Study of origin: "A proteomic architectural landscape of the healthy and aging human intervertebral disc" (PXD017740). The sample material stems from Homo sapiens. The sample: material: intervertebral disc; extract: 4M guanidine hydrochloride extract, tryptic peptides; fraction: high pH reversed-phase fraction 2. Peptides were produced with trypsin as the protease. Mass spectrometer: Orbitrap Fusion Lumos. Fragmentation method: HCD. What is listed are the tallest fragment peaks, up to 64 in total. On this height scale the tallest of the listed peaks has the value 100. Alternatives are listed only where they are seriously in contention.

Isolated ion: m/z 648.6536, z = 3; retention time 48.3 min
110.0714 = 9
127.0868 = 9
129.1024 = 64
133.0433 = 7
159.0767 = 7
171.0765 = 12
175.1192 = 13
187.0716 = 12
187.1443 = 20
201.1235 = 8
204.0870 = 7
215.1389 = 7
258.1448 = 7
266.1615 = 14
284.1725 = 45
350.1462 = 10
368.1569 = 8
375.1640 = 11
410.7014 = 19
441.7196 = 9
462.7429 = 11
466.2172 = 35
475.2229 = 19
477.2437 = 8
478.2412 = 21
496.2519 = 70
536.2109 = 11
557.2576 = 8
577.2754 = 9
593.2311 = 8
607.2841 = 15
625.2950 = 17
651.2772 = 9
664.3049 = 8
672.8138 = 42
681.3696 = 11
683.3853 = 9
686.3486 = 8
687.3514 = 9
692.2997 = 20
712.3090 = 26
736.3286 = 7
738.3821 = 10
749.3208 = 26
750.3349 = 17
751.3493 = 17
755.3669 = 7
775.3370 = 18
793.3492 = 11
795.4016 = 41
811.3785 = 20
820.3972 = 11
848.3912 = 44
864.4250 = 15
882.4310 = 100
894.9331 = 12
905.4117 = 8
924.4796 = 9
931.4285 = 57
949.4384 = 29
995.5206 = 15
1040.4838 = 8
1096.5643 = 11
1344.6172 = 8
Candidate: [Carbamidomethyl]-VPGHEDGVTISGLEPDHK - toss-up; else VPGH[Carbamidomethyl]EDGVTISGLEPDHK - long shot
The doubt is over which residue is modified.
Observed mass: 1942.939 Da
Fragment annotation, taking the likeliest candidate: 882.43 (y8), 496.25 (y4), 129.10 (a1), 931.43 (b9-H2O), 284.17 (y2), 848.39 (b8), 795.40 (y7), 466.22 (b9-H2O(2+)), 949.44 (b9), 749.32 (b7), 478.24 (y4-H2O), 187.14 (internal TI-CO), 692.30 (b6), 475.22 (b9(2+)), 625.30 (y5), 607.28 (y5-H2O), 995.52 (y9), 864.43 (y8-H2O), 266.16 (y2-H2O), 375.16 (b7(2+)), 820.40 (a8), 536.21 (internal PGHED), 1096.56 (y10), 350.15 (internal PDH), 738.38 (y6), 441.72 (y8(2+)), 577.28 (b5), 110.07 (immonium H), 593.23 (internal PGHEDG), 664.30 (a6), 201.12 (internal VT), 258.14 (internal GVT), 215.14 (internal TI)